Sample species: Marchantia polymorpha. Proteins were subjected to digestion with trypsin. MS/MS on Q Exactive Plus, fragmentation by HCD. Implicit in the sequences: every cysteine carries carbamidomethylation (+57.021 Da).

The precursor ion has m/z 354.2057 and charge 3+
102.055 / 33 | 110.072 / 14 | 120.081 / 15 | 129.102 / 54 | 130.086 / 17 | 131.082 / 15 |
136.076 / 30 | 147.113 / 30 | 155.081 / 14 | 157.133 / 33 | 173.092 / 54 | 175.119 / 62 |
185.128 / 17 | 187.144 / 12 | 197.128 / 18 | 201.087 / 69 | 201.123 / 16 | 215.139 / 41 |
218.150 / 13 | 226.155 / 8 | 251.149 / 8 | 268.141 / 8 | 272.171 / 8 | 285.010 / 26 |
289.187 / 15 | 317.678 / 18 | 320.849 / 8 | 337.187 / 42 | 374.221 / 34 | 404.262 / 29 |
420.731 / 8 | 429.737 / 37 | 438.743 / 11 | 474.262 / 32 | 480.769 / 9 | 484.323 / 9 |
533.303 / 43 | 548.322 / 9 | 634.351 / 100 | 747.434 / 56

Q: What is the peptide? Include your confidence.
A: IAELTETKR
Estimated confidence: secure, 99%

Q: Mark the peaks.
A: y5 at 634.351; int(AE) at 201.087; y1 at 175.119; y6 at 747.434; int(AE-CO) at 173.092; y4 at 533.303; int(LT) at 215.139; y7-H2O++ at 429.737; y6++ at 374.221; a2 at 157.133; immonium E at 102.055; y8++ at 474.262; y3 at 404.262; int(LT-H2O) at 197.128; y5++ at 317.678; b2 at 185.128; int(LT-CO) at 187.144; y7++ at 438.743

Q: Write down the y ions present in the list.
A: y1, y3, y4, y5, y6, y7 and y8.

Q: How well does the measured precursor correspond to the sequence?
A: Calculated m/z 354.2048 implies an error of +2.7 ppm.